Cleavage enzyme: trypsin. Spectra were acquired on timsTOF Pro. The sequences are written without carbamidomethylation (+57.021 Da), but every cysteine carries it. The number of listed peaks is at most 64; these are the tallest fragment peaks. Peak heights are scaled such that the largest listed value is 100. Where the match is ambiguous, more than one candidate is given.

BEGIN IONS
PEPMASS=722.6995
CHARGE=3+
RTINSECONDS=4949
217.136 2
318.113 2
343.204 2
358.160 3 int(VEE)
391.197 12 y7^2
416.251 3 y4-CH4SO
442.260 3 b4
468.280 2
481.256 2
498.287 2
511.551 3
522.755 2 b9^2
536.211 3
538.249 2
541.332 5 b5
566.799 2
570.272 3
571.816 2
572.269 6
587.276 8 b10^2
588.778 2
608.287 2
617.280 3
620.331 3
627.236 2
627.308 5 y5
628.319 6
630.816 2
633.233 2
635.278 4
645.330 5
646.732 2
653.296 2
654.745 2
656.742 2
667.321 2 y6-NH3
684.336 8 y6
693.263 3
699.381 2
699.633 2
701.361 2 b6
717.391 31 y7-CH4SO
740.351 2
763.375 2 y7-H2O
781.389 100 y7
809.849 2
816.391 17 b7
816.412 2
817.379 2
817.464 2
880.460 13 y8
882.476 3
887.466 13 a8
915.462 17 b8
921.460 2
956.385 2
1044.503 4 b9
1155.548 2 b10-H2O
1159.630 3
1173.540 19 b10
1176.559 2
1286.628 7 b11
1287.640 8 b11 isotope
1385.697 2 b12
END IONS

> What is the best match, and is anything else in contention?
KAELVCDVEELVPGFM[+15.9949]SVK
Estimated confidence: 0.99
Also possible: none in contention

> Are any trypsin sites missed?
The sequence shows 1: after K1.